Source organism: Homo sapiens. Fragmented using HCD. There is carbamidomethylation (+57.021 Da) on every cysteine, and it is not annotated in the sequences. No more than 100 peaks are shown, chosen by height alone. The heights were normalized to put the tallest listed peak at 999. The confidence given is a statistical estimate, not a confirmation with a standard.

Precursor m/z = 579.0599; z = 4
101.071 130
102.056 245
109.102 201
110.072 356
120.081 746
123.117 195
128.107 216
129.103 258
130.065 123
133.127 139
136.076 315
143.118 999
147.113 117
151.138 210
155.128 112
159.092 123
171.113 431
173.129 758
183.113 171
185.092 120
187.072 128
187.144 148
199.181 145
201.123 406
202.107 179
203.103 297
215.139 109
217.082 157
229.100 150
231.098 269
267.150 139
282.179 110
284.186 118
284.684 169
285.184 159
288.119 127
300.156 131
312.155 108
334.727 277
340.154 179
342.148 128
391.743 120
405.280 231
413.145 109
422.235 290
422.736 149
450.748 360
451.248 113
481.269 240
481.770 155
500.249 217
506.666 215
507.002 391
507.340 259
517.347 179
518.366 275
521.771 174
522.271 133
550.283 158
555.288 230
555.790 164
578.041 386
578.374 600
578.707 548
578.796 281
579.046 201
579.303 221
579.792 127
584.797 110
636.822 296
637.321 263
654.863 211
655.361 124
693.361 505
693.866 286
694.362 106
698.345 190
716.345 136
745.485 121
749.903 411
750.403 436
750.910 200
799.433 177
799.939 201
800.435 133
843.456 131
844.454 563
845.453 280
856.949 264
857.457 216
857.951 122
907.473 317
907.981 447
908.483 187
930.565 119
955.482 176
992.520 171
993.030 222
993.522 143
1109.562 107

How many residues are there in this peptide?
20 amino acid residues.

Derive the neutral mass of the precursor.
That works out to 2312.210 Da: (m/z − 1.00728) × 4.

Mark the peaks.
mz,ion
517.347,y4
844.454,y7
1109.562,y9
555.288,y9++
636.822,y10++
693.361,y11++
749.903,y12++
799.433,y13++
856.949,y14++
907.473,y15++
992.520,y17++
201.123,b2
716.345,b7
955.482,y8-NH3
183.113,b2-H2O
312.155,b3-H2O
698.345,b7-H2O
173.129,a2
288.119,internal-TEG
300.156,internal-EGL
101.071,Q immonium
102.056,E immonium
110.072,H immonium
136.076,Y immonium
555.790,y9++ iso1
637.321,y10++ iso1
693.866,y11++ iso1
694.362,y11++ iso2
750.403,y12++ iso1
750.910,y12++ iso2
799.939,y13++ iso1
800.435,y13++ iso2
845.453,y7 iso1
857.457,y14++ iso1
857.951,y14++ iso2
907.981,y15++ iso1
908.483,y15++ iso2
993.030,y17++ iso1

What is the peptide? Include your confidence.
1) VTEGLTDVILYHQPDDKKKN (confidence 99%)

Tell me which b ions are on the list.
b2 and b7.